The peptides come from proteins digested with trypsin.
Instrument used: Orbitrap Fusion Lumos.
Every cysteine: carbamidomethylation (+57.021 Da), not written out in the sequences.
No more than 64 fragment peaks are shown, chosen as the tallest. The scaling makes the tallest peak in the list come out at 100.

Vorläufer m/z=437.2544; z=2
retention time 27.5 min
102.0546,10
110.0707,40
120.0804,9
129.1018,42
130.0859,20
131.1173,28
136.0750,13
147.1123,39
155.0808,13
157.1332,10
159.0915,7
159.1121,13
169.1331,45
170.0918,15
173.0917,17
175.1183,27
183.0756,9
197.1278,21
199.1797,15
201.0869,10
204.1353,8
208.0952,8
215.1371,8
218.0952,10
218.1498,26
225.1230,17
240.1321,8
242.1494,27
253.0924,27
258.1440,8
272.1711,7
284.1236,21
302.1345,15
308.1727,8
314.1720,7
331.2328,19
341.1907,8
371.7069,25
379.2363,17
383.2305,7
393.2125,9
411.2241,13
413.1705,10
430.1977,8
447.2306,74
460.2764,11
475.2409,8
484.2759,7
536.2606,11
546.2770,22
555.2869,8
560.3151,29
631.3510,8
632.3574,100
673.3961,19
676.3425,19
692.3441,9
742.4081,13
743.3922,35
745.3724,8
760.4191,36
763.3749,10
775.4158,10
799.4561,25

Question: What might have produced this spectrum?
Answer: IQATEIAK, probability 99%

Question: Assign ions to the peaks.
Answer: y6+ at 632.3574, y1-H2O+ at 129.1018, y1+ at 147.1123, y7+ at 760.4191, y7-NH3+ at 743.3922, b2+ at 242.1494, y2+ at 218.1498, y7-H2O++ at 371.7069, internal-ATE-H2O at 284.1236, y1-NH3+ at 130.0859, y3+ at 331.2328, b2-NH3+ at 225.1230, internal-ATE at 302.1345, y7-H2O+ at 742.4081, y4+ at 460.2764, imm. E at 102.0546, y6-NH3++ at 308.1727, internal-EIA at 314.1720

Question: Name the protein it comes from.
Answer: DnaJ homolog subfamily C member 25 (DNAJC25, Q9H1X3), residues 186 to 193.

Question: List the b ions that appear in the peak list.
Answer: b2.